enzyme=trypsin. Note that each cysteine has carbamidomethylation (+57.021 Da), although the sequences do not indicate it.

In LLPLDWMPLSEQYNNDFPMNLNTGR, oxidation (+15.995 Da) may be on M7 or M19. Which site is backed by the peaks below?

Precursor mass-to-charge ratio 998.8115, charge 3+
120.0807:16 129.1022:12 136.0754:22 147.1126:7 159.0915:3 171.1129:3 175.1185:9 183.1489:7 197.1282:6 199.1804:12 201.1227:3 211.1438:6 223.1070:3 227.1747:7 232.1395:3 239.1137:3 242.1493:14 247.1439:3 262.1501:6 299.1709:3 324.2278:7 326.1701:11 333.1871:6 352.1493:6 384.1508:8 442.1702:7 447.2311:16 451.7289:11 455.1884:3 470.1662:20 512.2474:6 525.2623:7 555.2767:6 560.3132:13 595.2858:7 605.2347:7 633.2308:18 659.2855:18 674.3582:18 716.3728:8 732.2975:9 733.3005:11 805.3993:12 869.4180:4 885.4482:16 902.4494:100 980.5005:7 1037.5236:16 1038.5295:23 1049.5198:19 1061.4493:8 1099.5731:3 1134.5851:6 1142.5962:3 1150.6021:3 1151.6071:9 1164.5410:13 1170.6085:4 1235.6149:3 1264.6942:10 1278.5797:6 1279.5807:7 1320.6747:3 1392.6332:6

b7 at 885.4482, y8 at 902.4494 and y9 at 1049.5198: consistent with M7, not with M19. M7 bears the modification, and the peptide is LLPLDWM[Oxidation]PLSEQYNNDFPMNLNTGR.

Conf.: high
Assignments:
- y1, 175.12
- y2, 232.14
- y3, 333.19
- y4, 447.23
- y5, 560.31
- y6, 674.36
- y7, 805.40
- y8, 902.45
- y8 2+, 451.73
- y9, 1049.52
- y9 2+, 525.26
- y10, 1164.54
- y11, 1278.58
- y12, 1392.63
- b2, 227.17
- b3, 324.23
- b7, 885.45
- a2, 199.18
- int LP-CO, 183.15
- int LS, 201.12
- int LP, 211.14
- int PLD, 326.17
- int PLDW, 512.25
- int PLSEQ, 555.28
- int PLDWM[Oxidation], 659.29
- F immonium, 120.08
- Y immonium, 136.08
- W immonium, 159.09
- y11 isotope, 1279.58